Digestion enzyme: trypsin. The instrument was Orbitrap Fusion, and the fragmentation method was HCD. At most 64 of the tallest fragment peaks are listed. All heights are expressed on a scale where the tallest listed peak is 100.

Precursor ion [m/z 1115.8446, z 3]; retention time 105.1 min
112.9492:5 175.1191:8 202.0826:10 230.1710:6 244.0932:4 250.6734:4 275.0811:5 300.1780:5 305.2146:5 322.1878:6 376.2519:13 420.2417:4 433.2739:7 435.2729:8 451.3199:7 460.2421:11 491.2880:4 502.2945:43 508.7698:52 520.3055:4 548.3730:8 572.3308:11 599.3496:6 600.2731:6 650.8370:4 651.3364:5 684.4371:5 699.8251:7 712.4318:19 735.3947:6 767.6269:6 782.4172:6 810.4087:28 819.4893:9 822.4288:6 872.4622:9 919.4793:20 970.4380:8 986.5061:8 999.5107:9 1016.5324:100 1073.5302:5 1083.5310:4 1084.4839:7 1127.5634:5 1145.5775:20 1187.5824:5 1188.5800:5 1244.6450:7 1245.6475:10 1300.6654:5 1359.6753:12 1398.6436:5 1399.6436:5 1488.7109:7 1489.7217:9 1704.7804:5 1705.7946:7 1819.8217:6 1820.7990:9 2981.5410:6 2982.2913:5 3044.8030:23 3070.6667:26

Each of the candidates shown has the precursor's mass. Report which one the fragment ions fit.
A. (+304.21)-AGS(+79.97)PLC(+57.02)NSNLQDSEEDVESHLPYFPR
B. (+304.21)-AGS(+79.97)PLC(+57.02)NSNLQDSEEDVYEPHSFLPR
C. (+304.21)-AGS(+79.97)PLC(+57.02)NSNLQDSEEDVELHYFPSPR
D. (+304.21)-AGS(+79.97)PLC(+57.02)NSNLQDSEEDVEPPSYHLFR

(+304.21)-AGS(+79.97)PLC(+57.02)NSNLQDSEEDVEPPSYHLFR, option D. Compare the matched b and y ions: 16 for A, 14 for B, 16 for C and 23 for D.

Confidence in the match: 99%
Identified fragments: 175.1191 = y1, 322.1878 = y2, 435.2729 = y3, 572.3308 = y4, 735.3947 = y5, 822.4288 = y6, 919.4793 = y7, 460.2421 = y7^2, 1016.5324 = y8, 508.7698 = y8^2, 1145.5775 = y9, 1244.6450 = y10, 1359.6753 = y11, 1488.7109 = y12, 1704.7804 = y14, 1819.8217 = y15, 376.2519 = b1, 433.2739 = b2, 600.2731 = b3, 810.4087 = b5, 970.4380 = b6, 1084.4839 = b7, 1398.6436 = b10, 999.5107 = y8-NH3, 1127.5634 = y9-H2O, 502.2945 = b3-H3PO4, 599.3496 = b4-H3PO4, 712.4318 = b5-H3PO4, 872.4622 = b6-H3PO4, 986.5061 = b7-H3PO4, 1073.5302 = b8-H3PO4, 1187.5824 = b9-H3PO4, 1300.6654 = b10-H3PO4, 782.4172 = a5, 202.0826 = internal NS, 244.0932 = internal QD, 275.0811 = internal C(+57.02)N, 305.2146 = intact tag, 1188.5800 = b9-H3PO4+i, 1245.6475 = y10+i, 1399.6436 = b10+i, 1489.7217 = y12+i, 1705.7946 = y14+i